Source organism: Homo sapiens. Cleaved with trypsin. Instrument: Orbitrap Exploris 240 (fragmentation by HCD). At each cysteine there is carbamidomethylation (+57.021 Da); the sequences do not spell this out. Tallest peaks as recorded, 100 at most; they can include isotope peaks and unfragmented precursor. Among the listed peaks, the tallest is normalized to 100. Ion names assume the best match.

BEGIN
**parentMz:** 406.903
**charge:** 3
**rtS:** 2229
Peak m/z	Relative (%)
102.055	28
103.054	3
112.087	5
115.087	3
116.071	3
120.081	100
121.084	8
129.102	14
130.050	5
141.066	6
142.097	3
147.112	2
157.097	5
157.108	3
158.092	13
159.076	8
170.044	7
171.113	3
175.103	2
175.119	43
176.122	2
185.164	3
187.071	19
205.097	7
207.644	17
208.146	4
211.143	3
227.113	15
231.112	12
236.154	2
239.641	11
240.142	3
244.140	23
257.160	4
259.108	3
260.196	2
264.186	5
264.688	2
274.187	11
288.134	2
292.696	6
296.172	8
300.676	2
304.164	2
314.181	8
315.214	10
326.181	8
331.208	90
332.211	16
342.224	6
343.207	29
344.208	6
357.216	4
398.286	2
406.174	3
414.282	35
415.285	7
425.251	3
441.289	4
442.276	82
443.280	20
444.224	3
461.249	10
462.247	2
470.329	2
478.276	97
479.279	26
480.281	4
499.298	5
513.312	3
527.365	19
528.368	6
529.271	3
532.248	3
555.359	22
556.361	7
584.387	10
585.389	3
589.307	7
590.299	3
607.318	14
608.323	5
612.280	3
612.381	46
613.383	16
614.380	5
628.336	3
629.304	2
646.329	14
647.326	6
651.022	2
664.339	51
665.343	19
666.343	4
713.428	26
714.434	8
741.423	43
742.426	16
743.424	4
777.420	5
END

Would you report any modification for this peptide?
No reportable modification.

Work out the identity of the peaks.
175.119 y1 +R | 274.187 y2 +V | 331.208 y3 +G | 478.276 y4 +F | 239.641 y4(2+) | 607.318 y5 +E | 304.164 y5(2+) | 664.339 y6 +G | 777.420 y7 +L | 244.140 b2 +SR | 343.207 b3 +V | 442.276 b4 +V | 555.359 b5 +L | 612.381 b6 +G | 741.423 b7 +E | 157.108 y1-18 | 158.092 y1-17 | 257.160 y2-17 | 314.181 y3-17 | 461.249 y4-17 | 589.307 y5-18 | 646.329 y6-18 | 227.113 b2-17 | 326.181 b3-17 | 425.251 b4-17 | 315.214 a3 | 414.282 a4 | 527.365 a5 | 584.387 a6 | 713.428 a7 | 129.102 internal GV-28 | 157.097 internal GV | 159.076 internal GE-28 | 171.113 internal LG | 187.071 internal GE | 205.097 internal FG | 102.055 Imm-E | 112.087 Imm-R-17 | 120.081 Imm-F | 121.084 Imm-F M+1 | 176.122 y1 M+1 | 240.142 y4(2+) M+1 | 332.211 y3 M+1 | 344.208 b3 M+1 | 415.285 a4 M+1 | 443.280 b4 M+1 | 479.279 y4 M+1 | 480.281 y4 M+2 | 528.368 a5 M+1 | 556.361 b5 M+1 | 585.389 a6 M+1 | 608.323 y5 M+1 | 613.383 b6 M+1 | 665.343 y6 M+1 | 666.343 y6 M+2 | 714.434 a7 M+1 | 742.426 b7 M+1 | 743.424 b7 M+2

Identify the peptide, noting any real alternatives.
SRVVLGEFGVR (confident, 99%)

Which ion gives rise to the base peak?
The peak at m/z 120.081 is Imm-F: the immonium ion of phenylalanine.

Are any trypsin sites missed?
1 altogether: after R2.

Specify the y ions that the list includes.
y1, y2, y3, y4, y5, y6 and y7.